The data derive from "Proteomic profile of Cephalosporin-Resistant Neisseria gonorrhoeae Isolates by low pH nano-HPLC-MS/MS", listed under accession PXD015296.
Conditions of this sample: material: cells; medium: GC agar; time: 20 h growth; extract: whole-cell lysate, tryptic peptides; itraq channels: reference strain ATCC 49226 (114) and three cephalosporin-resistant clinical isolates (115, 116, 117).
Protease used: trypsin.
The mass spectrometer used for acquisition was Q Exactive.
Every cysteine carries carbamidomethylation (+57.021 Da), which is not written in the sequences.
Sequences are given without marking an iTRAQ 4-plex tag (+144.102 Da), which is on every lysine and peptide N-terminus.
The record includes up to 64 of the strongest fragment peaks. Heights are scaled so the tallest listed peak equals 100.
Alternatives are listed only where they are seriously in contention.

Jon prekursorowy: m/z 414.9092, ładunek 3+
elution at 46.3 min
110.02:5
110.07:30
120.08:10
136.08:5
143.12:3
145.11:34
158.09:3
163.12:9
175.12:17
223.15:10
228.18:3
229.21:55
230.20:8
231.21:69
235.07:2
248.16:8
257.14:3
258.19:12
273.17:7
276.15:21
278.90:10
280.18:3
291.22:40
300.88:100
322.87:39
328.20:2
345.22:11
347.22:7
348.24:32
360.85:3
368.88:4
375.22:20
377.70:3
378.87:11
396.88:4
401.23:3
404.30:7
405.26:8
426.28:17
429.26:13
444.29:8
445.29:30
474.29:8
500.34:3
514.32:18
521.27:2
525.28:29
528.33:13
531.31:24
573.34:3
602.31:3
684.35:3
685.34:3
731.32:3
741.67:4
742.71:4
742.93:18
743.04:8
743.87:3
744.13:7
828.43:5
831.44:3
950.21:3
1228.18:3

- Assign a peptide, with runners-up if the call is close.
  LFHQEVGIR
Certainty: almost certain
Alternatives: none

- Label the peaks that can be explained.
  - cleaved tag, 145.11
- Imm-H, 110.07
- a(3), 514.32
- y(4)-H2O, 426.28
- y(1), 175.12
- b(1), 258.19
- y(3), 345.22
- Imm-F, 120.08
- a(1), 230.20
- b(2), 405.26
- y(4), 444.29
- y(5), 573.34
- y(1)-NH3, 158.09
- y(3)-NH3, 328.20